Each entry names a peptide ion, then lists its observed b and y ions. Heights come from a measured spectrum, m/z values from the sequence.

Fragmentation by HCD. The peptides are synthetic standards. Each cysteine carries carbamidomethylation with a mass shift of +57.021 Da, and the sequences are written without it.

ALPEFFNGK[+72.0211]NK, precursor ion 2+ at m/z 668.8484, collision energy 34
147.113	9	y1
185.128	10	b2
261.156	15	y2
282.181	2	b3
390.206	1	y6(2+)
411.224	2	b4
461.272	7	y3
463.740	2	y7(2+)
518.293	28	y4
576.788	55	y9(2+)
632.336	35	y5
633.330	8	y10(2+)
705.361	1	b6
779.405	53	y6
926.473	100	y7
1055.516	47	y8
1152.568	41	y9

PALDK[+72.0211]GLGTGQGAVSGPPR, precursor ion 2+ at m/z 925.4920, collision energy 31
169.097	11	b2
175.119	3	y1
272.172	2	y2
282.181	2	b3
369.224	5	y3
397.208	9	b4
426.246	4	y4
513.278	7	y5
654.346	1	b6
740.405	3	y8
767.430	1	b7
868.464	3	y9
925.485	100	y10
982.520	1	b10
1083.554	10	y12
1196.638	4	y13
1253.660	7	y14
1424.738	2	b15

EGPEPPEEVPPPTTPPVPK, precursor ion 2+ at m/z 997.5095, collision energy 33
244.166	22	y2
537.340	49	y5
791.430	48	y15(2+)
836.488	9	y8
933.540	13	y9
964.426	14	b9
1030.593	100	y10
1129.662	8	y11
1484.800	10	y14
1581.852	9	y15

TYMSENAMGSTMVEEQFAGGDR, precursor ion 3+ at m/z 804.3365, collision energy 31
174.087	6	y3(2+)
175.119	85	y1
265.118	64	b2
290.146	11	y2
311.651	1	y6(2+)
347.167	27	y3
396.159	4	b3
404.189	80	y4
475.226	96	y5
483.191	2	b4
554.257	3	y10(2+)
622.294	83	y6
742.328	2	y14(2+)
750.353	39	y7
797.313	9	b7
879.396	56	y8
928.354	12	b8
985.375	3	b9
1008.425	100	y19(2+)
1008.438	100	y9
1107.506	54	y10
1173.455	2	b11
1238.547	33	y11
1304.496	4	b12
1339.595	6	y12
1483.648	3	y14
1614.689	9	y15

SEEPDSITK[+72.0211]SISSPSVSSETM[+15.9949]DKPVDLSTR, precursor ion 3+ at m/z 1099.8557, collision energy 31
175.119	11	y1
217.082	42	b2
276.167	3	y2
346.124	19	b3
363.199	5	y3
458.267	4	y8(2+)
476.283	40	y4
558.204	5	b5
591.310	3	y5
639.822	1	y11(2+)
645.236	10	b6
690.378	3	y6
747.859	1	y13(2+)
758.320	27	b7
787.431	30	y7
791.375	12	y14(2+)
840.909	2	y15(2+)
859.368	5	b8
915.526	16	y8
932.951	43	y17(2+)
976.467	45	y18(2+)
1019.984	80	y19(2+)
1030.553	1	y9
1059.484	6	b9
1076.526	17	y20(2+)
1120.042	100	y21(2+)
1146.516	6	b10
1177.588	6	y10
1220.100	42	y22(2+)
1259.600	8	b11
1270.623	57	y23(2+)
1278.636	10	y11
1327.166	5	y24(2+)
1346.632	1	b12
1370.682	12	y25(2+)
1407.678	10	y12
1428.195	1	y26(2+)
1433.664	1	b13
1468.184	7	b27(2+)
1476.721	4	y27(2+)
1511.700	1	b28(2+)
1581.742	5	y14
1864.896	7	y17

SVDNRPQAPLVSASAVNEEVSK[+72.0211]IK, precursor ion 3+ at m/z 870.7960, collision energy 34
147.113	31	y1
187.108	27	b2
260.197	27	y2
434.717	14	b8(2+)
460.313	24	y3
483.244	40	b9(2+)
539.786	42	b10(2+)
547.345	86	y4
572.279	19	b5
589.320	33	b11(2+)
632.836	10	b12(2+)
646.413	41	y5
668.354	15	b13(2+)
775.456	29	y6
797.390	21	b7
868.427	99	b8
871.980	47	y16(2+)
904.499	29	y7
1018.542	87	y8
1078.564	100	b10
1117.610	51	y9
1177.632	53	b11
1188.647	27	y10
1264.664	18	b12
1275.679	38	y11
1335.702	11	b13
1346.716	14	y12
1433.748	19	y13
1493.771	7	b15

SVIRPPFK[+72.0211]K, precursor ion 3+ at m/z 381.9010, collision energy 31
147.113	78	y1
187.108	15	b2
228.650	1	b4(2+)
300.192	1	b3
344.705	1	y5(2+)
347.229	6	y2
422.756	9	y6(2+)
456.293	1	b4
479.298	100	y7(2+)
494.297	2	y3
528.832	8	y8(2+)
553.346	4	b5
591.350	4	y4
688.403	13	y5
844.504	3	y6

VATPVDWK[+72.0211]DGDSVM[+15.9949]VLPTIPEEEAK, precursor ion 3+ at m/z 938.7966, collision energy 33
147.113	5	y1
171.113	9	b2
218.150	3	y2
272.160	8	b3
347.193	2	y3
351.669	1	y6(2+)
369.213	2	b4
468.282	6	b5
476.235	6	y4
507.261	12	y9(2+)
563.803	2	y10(2+)
583.309	4	b6
605.278	2	y5
628.793	1	b11(2+)
672.309	4	b12(2+)
702.330	71	y6
769.388	8	b7
815.415	8	y7
916.462	8	y8
969.504	6	b8
1013.515	100	y9
1084.531	3	b9
1126.599	15	y10
1225.667	7	y11
1256.579	5	b11
1343.611	10	b12
1442.680	7	b13

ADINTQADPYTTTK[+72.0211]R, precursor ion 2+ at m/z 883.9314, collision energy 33
175.119	7	y1
187.071	3	b2
300.155	4	b3
375.235	3	y2
414.198	3	b4
469.751	2	y7(2+)
476.283	4	y3
515.246	5	b5
577.330	7	y4
643.305	1	b6
678.378	9	y5
714.342	1	b7
841.441	4	y6
938.494	100	y7
1053.521	18	y8
1089.485	1	b10
1124.558	19	y9
1190.532	1	b11
1252.617	11	y10
1353.664	9	y11
1467.707	3	y12

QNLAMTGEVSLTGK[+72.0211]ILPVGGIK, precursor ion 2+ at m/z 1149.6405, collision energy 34
147.113	10	y1
243.109	29	b2
260.197	3	y2
317.218	5	y3
356.193	25	b3
374.240	22	y4
427.230	16	b4
570.361	100	y6
683.445	40	y7
796.529	12	y8
1053.667	17	y10
1154.714	21	y11
1267.798	5	y12
1354.830	26	y13
1453.899	14	y14
1582.941	5	y15
1639.963	15	y16
1741.011	10	y17

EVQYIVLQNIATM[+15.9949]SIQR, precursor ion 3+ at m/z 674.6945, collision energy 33
175.119	26	y1
229.118	20	b2
303.178	19	y2
357.177	39	b3
376.192	3	y6(2+)
468.253	4	y8(2+)
520.240	4	b4
633.324	8	b5
732.393	83	b6
845.477	100	b7
1049.541	5	y9

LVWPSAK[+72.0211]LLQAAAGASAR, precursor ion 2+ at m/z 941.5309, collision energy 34
175.119	35	y1
213.160	16	b2
333.188	9	y3
399.239	4	b3
404.225	5	y4
461.247	17	y5
496.292	7	b4
532.284	25	y6
603.321	27	y7
674.358	46	y8
711.411	4	b13(2+)
742.415	22	y15(2+)
802.417	58	y9
835.455	11	y16(2+)
915.501	69	y10
1028.585	57	y11
1228.701	37	y12
1299.738	17	y13
1386.770	31	y14
1483.823	100	y15